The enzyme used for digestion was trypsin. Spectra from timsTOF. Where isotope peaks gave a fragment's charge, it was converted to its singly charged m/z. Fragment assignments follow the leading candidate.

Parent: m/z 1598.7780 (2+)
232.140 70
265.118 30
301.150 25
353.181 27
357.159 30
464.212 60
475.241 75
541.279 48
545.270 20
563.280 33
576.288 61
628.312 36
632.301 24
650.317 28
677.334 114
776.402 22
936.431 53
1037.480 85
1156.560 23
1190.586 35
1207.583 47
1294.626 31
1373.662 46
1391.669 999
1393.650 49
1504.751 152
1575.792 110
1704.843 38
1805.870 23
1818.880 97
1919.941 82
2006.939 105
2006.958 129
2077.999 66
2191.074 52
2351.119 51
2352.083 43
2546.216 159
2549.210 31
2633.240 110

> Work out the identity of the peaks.
y2+	232.140
y4+	475.241
y5+	576.288
y6+	677.334
y7+	776.402
y8+	936.431
y9+	1037.480
y11+	1207.583
y12+	1294.626
y13+	1391.669
y14+	1504.751
y15+	1575.792
y16+	1704.843
y17+	1818.880
y18+	1919.941
y19+	2006.958
y20+	2077.999
y21+	2191.074
y22+	2351.119
b2+	265.118
b4+	464.212
b5+	563.280
b6+	650.317
b11+	1190.586
b17+	1805.870
y13-H2O+	1373.662
b5-H2O+	545.270
b6-H2O+	632.301
int(TAQ)	301.150
int(PVC(cam))	357.159
int(PVC(cam)LA)	541.279
int(PVC(cam)LAS)	628.312

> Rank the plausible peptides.
1) YTAQVSPVC(cam)LASTNEALPSGLTC(cam)VTTGWGR, 99%

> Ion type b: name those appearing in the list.
b2, b4, b5, b6, b11 and b17.

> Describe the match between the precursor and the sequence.
A theoretical m/z of 1598.7737 puts the error at +2.7 ppm.